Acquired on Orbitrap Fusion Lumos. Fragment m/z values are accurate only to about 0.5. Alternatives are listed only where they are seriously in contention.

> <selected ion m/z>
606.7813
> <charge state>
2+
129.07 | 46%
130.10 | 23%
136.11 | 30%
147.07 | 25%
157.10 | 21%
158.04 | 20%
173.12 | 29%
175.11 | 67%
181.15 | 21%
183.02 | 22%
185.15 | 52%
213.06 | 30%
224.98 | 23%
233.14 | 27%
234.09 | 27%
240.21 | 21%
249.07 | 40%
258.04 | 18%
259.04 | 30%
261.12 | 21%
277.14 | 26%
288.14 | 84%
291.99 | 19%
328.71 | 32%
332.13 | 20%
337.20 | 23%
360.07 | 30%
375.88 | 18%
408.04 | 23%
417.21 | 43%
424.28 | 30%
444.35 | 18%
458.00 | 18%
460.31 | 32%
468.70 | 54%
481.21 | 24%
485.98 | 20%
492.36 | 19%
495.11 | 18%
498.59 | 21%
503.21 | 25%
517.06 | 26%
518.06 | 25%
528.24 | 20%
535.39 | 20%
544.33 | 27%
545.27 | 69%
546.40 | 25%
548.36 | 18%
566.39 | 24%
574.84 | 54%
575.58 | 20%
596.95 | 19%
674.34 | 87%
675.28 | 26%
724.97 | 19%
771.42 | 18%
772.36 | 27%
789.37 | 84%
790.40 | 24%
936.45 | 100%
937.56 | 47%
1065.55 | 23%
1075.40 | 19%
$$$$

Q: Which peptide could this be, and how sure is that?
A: M[+15.9949]EFDEKELR (high)

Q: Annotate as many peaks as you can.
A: [(936.45, "y_7"), (674.34, "y_5"), (288.14, "y_2"), (789.37, "y_6"), (545.27, "y_4"), (175.11, "y_1"), (468.70, "y_7^2+"), (937.56, "y_7 M+1"), (417.21, "y_3"), (249.07, "a_2"), (259.04, "b_2-18"), (772.36, "y_6-17"), (277.14, "b_2"), (675.28, "y_5 M+1"), (546.40, "y_4 M+1"), (790.40, "y_6 M+1"), (1065.55, "y_8"), (157.10, "y_1-18"), (528.24, "y_4-17")]